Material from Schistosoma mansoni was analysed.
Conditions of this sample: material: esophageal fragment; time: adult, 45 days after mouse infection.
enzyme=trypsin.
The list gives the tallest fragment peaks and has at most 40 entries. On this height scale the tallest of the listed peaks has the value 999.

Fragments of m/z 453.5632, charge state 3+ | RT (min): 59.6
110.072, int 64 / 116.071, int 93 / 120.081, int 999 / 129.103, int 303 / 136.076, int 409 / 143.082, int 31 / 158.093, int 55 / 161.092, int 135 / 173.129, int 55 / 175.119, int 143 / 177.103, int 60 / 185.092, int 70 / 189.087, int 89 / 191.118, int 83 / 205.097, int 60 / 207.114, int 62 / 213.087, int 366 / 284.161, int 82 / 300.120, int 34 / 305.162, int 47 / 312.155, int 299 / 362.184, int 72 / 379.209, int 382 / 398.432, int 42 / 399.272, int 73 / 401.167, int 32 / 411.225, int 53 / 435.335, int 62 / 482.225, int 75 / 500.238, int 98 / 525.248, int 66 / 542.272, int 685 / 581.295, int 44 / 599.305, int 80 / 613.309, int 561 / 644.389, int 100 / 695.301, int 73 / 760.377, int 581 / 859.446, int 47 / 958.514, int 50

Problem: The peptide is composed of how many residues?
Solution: 12 amino acid residues.

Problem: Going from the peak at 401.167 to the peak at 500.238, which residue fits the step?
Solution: The step is 99.071; valine (V) has residue mass 99.068 and matches it.

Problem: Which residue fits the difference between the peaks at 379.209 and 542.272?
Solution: Difference 163.063, in line with tyrosine (Y) (residue mass 163.063).

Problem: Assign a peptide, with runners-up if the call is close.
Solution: TSPDVVFAYGFR [firm, 99%]

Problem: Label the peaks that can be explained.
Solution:
120.081 Imm-F
136.076 Imm-Y
158.093 y1-17
161.092 a2
175.119 y1
177.103 int(GF-28)
185.092 int(SP)
189.087 b2
205.097 int(GF)
213.087 int(PD)
300.120 int(SPD)
305.162 y2-17
312.155 int(PDV)
362.184 y3-17
379.209 y3
401.167 b4
411.225 int(PDVV)
482.225 b5-18
500.238 b5
525.248 y4-17
542.272 y4
581.295 b6-18
599.305 b6
613.309 y5
760.377 y6
859.446 y7
958.514 y8

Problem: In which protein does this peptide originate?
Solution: 40S ribosomal protein S24 (G4VLN8), residues 50 to 61 (not unique: other genes encoding it, 1).